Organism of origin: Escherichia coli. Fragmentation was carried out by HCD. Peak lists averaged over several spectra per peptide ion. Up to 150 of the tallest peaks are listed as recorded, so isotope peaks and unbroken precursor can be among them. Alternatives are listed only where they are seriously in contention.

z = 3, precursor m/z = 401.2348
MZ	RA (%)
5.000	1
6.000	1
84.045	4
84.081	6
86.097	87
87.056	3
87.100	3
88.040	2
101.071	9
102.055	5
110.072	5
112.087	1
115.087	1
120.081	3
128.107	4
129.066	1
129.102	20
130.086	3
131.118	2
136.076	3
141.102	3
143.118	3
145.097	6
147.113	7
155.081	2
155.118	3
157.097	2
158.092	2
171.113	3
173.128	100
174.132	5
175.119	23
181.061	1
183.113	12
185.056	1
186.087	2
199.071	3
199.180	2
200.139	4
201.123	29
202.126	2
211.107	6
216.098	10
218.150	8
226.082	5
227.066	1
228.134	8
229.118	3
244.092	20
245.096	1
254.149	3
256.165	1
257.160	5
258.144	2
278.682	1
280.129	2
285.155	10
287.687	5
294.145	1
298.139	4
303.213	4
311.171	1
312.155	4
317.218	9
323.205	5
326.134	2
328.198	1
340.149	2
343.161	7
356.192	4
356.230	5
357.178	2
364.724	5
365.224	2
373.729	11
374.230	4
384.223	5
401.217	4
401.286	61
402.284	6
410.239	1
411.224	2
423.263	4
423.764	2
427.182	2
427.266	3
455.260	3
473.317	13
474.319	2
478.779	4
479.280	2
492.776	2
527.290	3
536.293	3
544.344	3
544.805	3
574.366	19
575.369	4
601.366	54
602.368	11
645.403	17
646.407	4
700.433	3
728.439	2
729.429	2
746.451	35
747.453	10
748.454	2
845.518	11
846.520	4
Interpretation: INEVTATAVKR (99%)
Matched intensity: 41%
Source protein: Glucans biosynthesis protein G (mdoG, P33136)
Location: 95-105
Protein's organism: Escherichia coli
Residues the ladder does not order: A8-V9
Fragment ions:
ion	m/z
imm(L/I)	86.097
y7	746.451
y1	175.119
y5	574.366
y6	645.403
y4	473.317
y8	845.518
y7++	373.729
y7 isotope	747.453
b2	228.134
int NEV	343.161
b2-NH3	211.107
imm(K-NH3)	84.081
y5++	287.687
imm(E)	102.055
y7-H2O++	364.724
y6++	323.205
y8++	423.263
y5 isotope	575.369
imm(E-H2O)	84.045
y9-H2O++	478.779
y6 isotope	646.407
a2	200.139
y8 isotope	846.520
y2	303.213
y7++ isotope	374.230
imm(L/I) isotope	87.100
y10-NH3++	536.293
imm(N)	87.056
y10++	544.805
y7-H2O	728.439
y7-H2O++ isotope	365.224
y4 isotope	474.319
y1-NH3	158.092
y7-NH3	729.429
b3	357.178
y9-H2O++ isotope	479.280
y8++ isotope	423.764
y7 2nd isotope	748.454
b3-NH3	340.149
y5-H2O++	278.682
imm(R-NH3)	112.087